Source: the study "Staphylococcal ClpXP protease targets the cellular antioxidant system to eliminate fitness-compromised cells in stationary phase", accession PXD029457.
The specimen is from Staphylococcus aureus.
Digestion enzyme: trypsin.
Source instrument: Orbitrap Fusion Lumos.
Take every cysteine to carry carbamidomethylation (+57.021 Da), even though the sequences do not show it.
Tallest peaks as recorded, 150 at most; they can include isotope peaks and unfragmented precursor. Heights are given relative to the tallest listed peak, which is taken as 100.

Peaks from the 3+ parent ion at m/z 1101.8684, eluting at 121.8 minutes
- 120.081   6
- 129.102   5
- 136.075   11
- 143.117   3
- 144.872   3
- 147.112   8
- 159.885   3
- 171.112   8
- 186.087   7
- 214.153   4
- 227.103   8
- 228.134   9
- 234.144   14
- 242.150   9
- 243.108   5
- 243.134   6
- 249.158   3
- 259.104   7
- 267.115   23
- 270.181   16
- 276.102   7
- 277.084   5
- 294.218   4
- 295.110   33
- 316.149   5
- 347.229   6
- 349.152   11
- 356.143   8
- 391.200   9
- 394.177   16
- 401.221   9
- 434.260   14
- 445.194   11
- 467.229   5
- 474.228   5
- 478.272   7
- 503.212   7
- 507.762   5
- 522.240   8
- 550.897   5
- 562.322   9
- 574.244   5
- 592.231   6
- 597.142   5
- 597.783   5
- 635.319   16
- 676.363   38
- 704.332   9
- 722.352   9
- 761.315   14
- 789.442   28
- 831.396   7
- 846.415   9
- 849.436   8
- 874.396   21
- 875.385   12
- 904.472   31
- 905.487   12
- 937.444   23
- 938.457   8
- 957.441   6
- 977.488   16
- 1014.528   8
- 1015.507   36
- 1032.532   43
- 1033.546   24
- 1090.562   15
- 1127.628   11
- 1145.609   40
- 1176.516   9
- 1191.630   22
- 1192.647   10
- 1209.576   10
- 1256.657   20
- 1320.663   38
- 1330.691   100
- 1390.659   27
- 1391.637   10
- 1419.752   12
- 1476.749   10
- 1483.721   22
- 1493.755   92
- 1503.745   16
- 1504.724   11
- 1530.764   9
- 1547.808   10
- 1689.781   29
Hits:
  MYVQLSNTPEEFSGNIYGQIQDLNQSLSK - 99%
Molecular formula: C144H223N37O50S | Calculated monoisotopic mass: 3302.5765 Da | Precursor error: +2.1 ppm | Explained intensity: 58% | Bonds covered: 18 of 28 | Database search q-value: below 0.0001 | Organism: Staphylococcus aureus
Fragment ions:
m/z 120.081: imm(F)
m/z 129.102: y1-18
m/z 136.075: imm(Y)
m/z 147.112: y1
m/z 186.087: int. GQ
m/z 214.153: int. QL-28
m/z 227.103: int. PE
m/z 228.134: int. VQ
m/z 234.144: y2
m/z 242.150: int. QL
m/z 243.108: int. NQ
m/z 259.104: int. SGN
m/z 267.115: a2
m/z 295.110: b2
m/z 347.229: y3
m/z 349.152: int. YGQ
m/z 356.143: int. PEE
m/z 394.177: b3
m/z 434.260: y4
m/z 503.212: int. PEEF
m/z 507.762: y9-18^2
m/z 522.240: b4
m/z 562.322: y5
m/z 635.319: b5
m/z 676.363: y6
m/z 704.332: b6-18
m/z 722.352: b6
m/z 789.442: y7
m/z 904.472: y8
m/z 937.444: b8
m/z 1014.528: y9-18
m/z 1015.507: y9-17
m/z 1032.532: y9
m/z 1145.609: y10
m/z 1256.657: y11-17
m/z 1330.691: y12
m/z 1476.749: y13-17
m/z 1493.755: y13